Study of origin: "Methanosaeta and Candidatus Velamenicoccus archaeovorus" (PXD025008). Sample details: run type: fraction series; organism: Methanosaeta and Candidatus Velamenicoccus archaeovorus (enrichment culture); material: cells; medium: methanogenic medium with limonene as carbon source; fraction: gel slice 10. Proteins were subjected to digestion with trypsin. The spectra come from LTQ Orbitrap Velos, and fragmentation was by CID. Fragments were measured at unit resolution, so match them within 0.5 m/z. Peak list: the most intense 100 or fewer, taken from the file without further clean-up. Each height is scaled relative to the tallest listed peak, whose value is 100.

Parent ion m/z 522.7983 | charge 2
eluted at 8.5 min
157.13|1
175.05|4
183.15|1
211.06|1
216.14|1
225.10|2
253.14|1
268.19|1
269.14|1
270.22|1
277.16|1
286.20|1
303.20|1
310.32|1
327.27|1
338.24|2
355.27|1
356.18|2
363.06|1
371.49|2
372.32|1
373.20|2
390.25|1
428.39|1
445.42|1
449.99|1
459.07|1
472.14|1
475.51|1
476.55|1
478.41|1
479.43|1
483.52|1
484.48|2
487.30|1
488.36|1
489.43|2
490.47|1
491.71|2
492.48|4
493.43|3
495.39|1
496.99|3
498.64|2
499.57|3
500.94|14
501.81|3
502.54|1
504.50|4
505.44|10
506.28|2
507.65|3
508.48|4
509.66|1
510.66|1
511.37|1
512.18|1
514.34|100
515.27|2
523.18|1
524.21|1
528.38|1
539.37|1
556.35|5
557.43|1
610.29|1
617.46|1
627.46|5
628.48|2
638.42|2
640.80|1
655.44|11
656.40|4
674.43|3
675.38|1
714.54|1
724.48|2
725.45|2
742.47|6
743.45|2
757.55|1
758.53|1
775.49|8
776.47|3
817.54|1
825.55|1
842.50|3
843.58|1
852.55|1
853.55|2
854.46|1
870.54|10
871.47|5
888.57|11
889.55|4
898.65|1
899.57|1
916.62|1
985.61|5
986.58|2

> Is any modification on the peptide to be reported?
None to report.

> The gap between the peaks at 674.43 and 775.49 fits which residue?
Gap: 101.06 | Match: threonine (T) | Residue mass: 101.05

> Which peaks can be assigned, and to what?
175.05: y1, 674.43: y6, 775.49: y7, 888.57: y8, 556.35: b5, 655.44: b6, 742.47: b7, 870.54: b8, 373.20: y3-NH3, 627.46: a6, 842.50: a8, 557.43: b5 isotope, 675.38: y6 isotope, 743.45: b7 isotope, 776.47: y7 isotope, 889.55: y8 isotope

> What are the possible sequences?
RLTGQVSQR (prob. 99%)

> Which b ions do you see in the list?
b5, b6, b7 and b8.